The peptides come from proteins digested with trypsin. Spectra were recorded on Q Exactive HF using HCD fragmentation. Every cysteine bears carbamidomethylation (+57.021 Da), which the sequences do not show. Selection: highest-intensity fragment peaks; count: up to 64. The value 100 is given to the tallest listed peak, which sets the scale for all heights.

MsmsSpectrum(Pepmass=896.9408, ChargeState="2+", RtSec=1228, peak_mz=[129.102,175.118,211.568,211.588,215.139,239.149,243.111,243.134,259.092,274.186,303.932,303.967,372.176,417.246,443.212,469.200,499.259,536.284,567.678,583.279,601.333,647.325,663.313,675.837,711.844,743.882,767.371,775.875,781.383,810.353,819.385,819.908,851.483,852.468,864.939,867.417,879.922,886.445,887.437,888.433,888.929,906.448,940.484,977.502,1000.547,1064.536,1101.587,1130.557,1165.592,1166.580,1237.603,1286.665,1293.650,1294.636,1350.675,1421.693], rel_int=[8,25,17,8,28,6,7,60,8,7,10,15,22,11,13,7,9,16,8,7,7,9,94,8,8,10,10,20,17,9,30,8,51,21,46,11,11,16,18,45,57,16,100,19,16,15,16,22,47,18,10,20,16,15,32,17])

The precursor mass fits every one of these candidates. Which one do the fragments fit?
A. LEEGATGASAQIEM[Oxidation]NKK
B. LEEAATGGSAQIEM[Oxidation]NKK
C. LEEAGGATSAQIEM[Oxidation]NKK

Option C: LEEAGGATSAQIEM[Oxidation]NKK.

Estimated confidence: 99%
Fragment ions:
y1-H2O+ 129.102
a2+ 215.139
b2+ 243.134
b3+ 372.176
b4+ 443.212
y4+ 536.284
y5-CH4SO+ 601.333
y12++ 647.325
y13++ 675.837
y15-NH3++ 767.371
y15++ 775.875
parent-CH4SO++ 864.939
parent-NH3++ 888.433
parent-NH3++ 13C 888.929
y8+ 977.502
y9+ 1064.536
y10-CH4SO+ 1101.587
y10+ 1165.592
y13-CH4SO+ 1286.665
y12+ 1293.650
y13+ 1350.675
y14+ 1421.693